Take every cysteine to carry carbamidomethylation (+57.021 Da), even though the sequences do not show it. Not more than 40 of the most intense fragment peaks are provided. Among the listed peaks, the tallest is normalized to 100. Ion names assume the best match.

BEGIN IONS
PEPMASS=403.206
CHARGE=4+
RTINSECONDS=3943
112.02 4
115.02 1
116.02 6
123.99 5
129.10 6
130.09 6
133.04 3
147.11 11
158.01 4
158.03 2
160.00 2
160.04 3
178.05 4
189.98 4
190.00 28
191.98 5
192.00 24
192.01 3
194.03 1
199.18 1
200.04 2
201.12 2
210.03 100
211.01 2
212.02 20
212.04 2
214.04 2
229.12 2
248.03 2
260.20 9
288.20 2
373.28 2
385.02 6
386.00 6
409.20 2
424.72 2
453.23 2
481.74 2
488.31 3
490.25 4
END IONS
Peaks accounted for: 147.11 is y1+ | 260.20 is y2+ | 129.10 is y1-H2O+ | 130.09 is y1-NH3+ | 133.04 is C(cam) immonium | 488.31 is y4+ | 481.74 is b9++ | 373.28 is y3+ | 453.23 is b8++ | 409.20 is b7-NH3++
ID: NPDKHLEAGCDLLK - probable
Modified residues: only the fixed ones | Molecular formula: C68H112N20O23S | Calculated monoisotopic mass: 1608.7930 Da | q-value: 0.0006 | Protein: Beta sliding clamp (dnaN, P0A990) | Taxon: Escherichia coli | Measured neutral mass: 1608.795 Da

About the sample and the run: Taxonomy: Escherichia coli. Cleavage enzyme: trypsin. Analysis was carried out on Q Exactive.